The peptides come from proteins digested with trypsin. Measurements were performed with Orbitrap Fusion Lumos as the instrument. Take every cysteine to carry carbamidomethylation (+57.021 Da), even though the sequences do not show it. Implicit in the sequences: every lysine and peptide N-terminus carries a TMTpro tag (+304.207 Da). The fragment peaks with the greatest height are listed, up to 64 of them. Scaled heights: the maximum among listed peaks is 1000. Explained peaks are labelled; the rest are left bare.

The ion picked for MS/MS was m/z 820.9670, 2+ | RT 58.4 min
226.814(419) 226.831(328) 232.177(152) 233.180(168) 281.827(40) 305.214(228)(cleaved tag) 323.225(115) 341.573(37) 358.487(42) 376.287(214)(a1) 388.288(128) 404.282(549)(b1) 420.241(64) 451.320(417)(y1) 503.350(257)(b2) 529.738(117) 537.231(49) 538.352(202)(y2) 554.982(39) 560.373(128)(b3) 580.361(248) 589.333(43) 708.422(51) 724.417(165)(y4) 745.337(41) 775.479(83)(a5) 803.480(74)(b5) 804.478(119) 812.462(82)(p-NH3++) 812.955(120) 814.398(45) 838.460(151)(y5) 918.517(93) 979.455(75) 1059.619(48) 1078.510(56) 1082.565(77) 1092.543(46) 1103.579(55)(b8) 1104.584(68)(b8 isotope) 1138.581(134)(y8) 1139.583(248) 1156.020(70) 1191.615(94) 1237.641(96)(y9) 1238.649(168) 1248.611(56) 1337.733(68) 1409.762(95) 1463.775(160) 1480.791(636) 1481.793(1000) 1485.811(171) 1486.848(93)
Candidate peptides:
#1 VVGGWNGESK, 99%
Calculated monoisotopic mass: 1639.9179 Da | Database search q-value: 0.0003 | Residues whose order the peaks leave open: G4-W5, G7-E8